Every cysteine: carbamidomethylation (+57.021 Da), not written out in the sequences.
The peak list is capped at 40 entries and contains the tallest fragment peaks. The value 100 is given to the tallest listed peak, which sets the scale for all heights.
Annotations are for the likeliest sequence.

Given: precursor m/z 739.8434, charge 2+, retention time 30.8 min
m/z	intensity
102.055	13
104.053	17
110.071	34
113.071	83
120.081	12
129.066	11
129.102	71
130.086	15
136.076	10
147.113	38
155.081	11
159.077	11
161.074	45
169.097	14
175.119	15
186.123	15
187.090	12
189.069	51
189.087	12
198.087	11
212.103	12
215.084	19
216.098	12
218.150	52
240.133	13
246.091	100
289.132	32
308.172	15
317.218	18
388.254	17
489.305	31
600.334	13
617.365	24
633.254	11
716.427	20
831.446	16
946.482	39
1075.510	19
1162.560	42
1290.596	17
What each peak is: 147.113 is y1+, 218.150 is y2+, 317.218 is y3+, 388.254 is y4+, 489.305 is y5+, 617.365 is y6+, 716.427 is y7+, 831.446 is y8+, 946.482 is y9+, 1162.560 is y11+, 189.069 is b2+, 246.091 is b3+, 129.102 is y1-H2O+, 130.086 is y1-NH3+, 600.334 is y6-NH3+, 161.074 is a2+, 129.066 is int. GA, 159.077 is int. AS, 198.087 is int. GAS-H2O, 216.098 is int. GAS, 102.055 is immonium E, 104.053 is immonium M
Match: GMGASEDDVQTAVAK (prob. 0.99)
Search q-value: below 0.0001; Protein's organism: Phaeocystis antarctica; Measured neutral mass: 1477.672 Da; Order not fixed by the main ion series: G1-M2, S5-E6

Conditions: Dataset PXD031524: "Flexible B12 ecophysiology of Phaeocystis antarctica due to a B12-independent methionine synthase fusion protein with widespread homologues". Organism: Phaeocystis antarctica. The proteins had been digested by trypsin. The mass spectrometer was Q Exactive.